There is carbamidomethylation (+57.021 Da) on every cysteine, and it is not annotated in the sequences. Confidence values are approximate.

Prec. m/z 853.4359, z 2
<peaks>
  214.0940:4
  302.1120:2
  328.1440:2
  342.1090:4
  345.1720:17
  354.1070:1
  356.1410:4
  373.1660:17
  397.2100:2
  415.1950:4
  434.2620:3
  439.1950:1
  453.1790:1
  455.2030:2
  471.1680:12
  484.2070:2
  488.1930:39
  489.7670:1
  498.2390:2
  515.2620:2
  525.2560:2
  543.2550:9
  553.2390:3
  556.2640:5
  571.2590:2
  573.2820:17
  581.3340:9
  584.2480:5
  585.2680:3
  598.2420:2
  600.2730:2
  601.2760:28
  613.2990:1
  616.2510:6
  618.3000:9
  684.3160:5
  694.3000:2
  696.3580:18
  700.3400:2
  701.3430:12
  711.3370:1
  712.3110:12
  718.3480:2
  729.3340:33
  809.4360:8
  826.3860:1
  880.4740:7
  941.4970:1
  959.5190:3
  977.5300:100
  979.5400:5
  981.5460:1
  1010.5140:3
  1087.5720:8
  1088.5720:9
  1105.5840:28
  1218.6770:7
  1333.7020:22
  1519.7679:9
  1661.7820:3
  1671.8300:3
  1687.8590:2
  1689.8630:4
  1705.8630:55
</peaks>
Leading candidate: WWDIQPAIDFSSIK
Est. probability: 99%
Modifications: none; Calculated mass: 1704.8512 Da; Error: +3.6 ppm; Explained intensity: 82%; Bonds covered: 10 of 13; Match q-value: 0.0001; Source protein: Outer membrane receptor for ferrienterochelin and colicins (SAMN05444388_103236, A0A1M5KW87); Residues: 644-657; Taxon: Flavobacterium johnsoniae; Precursor neutral mass: 1704.857 Da; Order not fixed by the main ion series: S11-K14
Matched peaks:
mz,ion
977.5300,y9
1705.8630,prec
488.1930,b3
729.3340,b5
601.2760,b4
1105.5840,y10
1333.7020,y12
696.3580,y6
373.1660,b2
573.2820,a4
345.1720,a2
701.3430,a5
712.3110,b5-NH3
1519.7679,y13
543.2550,internal WDIQ
1088.5720,y10-NH3
581.3340,y5
809.4360,y7
1087.5720,y10-H2O
1218.6770,y11
880.4740,y8
415.1950,internal WDI
434.2620,y4
1010.5140,b8
959.5190,y9-H2O
397.2100,internal PAID
302.1120,internal WD
826.3860,b6
711.3370,b5-H2O

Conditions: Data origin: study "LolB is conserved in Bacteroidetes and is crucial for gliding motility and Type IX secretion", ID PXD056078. The sample was sourced from Flavobacterium johnsoniae. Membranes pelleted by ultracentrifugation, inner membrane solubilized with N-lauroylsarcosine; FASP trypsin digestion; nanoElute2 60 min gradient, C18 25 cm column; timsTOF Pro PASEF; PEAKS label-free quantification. Peptides were produced with trypsin as the protease. What were the spectra measured on? timsTOF Pro.